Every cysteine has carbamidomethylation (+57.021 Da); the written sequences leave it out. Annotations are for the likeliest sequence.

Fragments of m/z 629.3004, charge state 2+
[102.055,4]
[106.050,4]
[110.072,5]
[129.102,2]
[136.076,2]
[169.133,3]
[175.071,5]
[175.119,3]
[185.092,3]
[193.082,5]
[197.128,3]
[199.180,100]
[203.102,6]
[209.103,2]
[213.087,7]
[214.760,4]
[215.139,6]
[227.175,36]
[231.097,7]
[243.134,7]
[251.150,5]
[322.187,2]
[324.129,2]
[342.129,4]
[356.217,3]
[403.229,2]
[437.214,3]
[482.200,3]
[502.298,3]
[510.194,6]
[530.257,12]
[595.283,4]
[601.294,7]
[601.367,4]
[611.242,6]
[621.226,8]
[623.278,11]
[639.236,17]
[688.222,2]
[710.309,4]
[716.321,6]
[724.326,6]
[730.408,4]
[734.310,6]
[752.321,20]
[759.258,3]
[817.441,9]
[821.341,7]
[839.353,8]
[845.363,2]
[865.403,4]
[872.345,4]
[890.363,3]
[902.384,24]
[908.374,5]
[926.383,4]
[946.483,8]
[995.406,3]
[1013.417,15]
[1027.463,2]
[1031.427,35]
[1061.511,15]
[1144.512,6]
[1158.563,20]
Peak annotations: y1+ (106.050), y2+ (193.082), y5+ (530.257), y6+ (601.294), y7+ (716.321), y8+ (845.363), y9+ (902.384), y10+ (1031.427), y11+ (1144.512), b2+ (227.175), b3+ (356.217), b8+ (865.403), y2-H2O+ (175.071), y10-H2O+ (1013.417), a2+ (199.180), internal AH (209.103), internal LE-CO (215.139), internal LE (243.134), internal HL (251.150), internal AHL (322.187), internal DAH (324.129), internal DAHL (437.214), E immonium (102.055), H immonium (110.072)
Best candidate: LLEGEDAHLSSS - very strong
Mods: none | Formula: C52H84N14O22 | Calculated mass: 1256.5885 Da | Matched intensity: 55% | Backbone bonds with an ion: 10 of 11 | Observed mass: 1256.586 Da

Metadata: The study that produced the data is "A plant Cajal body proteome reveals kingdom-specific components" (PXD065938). The sample analysed here came from Nicotiana benthamiana. Protein cleavage by trypsin. Fragment peaks have been charge-reduced to 1+ wherever their charge could be determined.